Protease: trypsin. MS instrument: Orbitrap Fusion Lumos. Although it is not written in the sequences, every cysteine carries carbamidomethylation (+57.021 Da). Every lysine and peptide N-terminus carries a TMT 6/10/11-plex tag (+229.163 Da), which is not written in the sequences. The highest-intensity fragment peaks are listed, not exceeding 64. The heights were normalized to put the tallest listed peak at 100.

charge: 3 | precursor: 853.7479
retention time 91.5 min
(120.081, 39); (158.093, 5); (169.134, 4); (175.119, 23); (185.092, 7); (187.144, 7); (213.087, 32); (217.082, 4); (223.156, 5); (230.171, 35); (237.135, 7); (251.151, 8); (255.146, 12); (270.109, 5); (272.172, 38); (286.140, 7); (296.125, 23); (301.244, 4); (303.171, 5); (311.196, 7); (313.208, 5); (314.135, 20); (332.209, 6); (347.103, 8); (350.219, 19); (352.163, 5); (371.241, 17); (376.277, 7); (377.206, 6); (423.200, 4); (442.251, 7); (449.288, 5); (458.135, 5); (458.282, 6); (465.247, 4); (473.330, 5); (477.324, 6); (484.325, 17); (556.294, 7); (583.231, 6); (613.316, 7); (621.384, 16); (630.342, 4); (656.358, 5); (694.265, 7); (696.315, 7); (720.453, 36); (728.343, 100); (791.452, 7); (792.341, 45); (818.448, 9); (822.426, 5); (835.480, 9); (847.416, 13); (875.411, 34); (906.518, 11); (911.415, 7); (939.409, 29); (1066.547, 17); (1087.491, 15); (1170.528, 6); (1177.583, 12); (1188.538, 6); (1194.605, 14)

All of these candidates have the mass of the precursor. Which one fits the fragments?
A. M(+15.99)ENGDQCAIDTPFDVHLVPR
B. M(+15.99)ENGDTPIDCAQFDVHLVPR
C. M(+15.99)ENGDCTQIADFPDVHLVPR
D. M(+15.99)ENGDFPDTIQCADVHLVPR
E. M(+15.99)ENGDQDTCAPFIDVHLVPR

Answer: D
Matched b and y ion counts: 10 for A, 10 for B, 11 for C, 14 for D and 10 for E.

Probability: 0.99
Annotation:
120.081,imm. F
158.093,y1-NH3
175.119,y1
185.092,internal PD-CO
213.087,internal PD
217.082,internal DT
223.156,internal HL-CO
230.171,intact tag
237.135,internal VH
251.151,internal HL
255.146,y2-NH3
272.172,y2
286.140,internal ADV
296.125,internal PDT-H2O
311.196,y5^2+
314.135,internal PDT
347.103,internal CAD
350.219,internal VHL
352.163,internal DVH
371.241,y3
377.206,b1
423.200,internal ADVH
442.251,b2-CH4SO
449.288,internal VHLV
465.247,internal DVHL
484.325,y4
556.294,b3-CH4SO
613.316,b4-CH4SO
621.384,y5
720.453,y6
728.343,y19^3+
792.341,b5
818.448,y7-NH3
835.480,y7
875.411,b6-CH4SO
906.518,y8
911.415,a6
939.409,b6
1066.547,y9
1087.491,b8-CH4SO
1177.583,y10-NH3
1188.538,b9-CH4SO
1194.605,y10